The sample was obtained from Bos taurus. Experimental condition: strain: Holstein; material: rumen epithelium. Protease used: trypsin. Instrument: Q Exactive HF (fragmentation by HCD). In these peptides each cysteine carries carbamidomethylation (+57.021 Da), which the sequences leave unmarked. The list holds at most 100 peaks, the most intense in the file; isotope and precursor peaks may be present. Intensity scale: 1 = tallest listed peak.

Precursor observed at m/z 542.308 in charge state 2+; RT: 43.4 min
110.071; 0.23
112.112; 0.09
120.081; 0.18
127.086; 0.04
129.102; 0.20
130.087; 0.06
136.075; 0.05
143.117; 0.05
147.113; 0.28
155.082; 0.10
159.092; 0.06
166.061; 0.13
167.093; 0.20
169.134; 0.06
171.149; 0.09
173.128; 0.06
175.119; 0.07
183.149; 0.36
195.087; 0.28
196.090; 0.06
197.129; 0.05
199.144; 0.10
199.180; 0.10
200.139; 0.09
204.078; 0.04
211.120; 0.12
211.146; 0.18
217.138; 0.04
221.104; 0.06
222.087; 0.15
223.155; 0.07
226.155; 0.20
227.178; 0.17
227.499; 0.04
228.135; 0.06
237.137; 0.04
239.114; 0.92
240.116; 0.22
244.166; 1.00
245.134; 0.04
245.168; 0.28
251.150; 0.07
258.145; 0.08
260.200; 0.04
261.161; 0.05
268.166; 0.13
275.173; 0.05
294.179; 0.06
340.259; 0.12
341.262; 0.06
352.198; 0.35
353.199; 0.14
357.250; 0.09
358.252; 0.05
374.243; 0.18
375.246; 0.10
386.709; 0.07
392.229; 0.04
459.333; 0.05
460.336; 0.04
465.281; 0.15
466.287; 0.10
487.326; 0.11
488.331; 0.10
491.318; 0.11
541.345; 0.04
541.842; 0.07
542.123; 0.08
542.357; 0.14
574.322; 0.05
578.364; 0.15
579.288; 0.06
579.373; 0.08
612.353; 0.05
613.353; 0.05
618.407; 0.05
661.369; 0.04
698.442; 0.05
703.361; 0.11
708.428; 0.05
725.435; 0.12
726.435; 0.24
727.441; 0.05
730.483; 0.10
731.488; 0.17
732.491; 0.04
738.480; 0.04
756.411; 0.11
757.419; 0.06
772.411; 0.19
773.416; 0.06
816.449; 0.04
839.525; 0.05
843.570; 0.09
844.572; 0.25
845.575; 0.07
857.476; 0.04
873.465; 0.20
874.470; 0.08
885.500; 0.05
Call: [Delta:H(2)C(2)]-LAGLEDALQK
Assignment confidence: 0.65
Competing matches: none found
Observed mass: 1082.601 Da
Peak identities: y1 147.113; y2 275.173; y5 574.322; y6 703.361; y7 816.449; y8 873.465; b2 211.146; b3 268.166; y1-18 129.102; y1-17 130.087; y2-17 258.145; a1 112.112; a2 183.149; y8 13C 874.470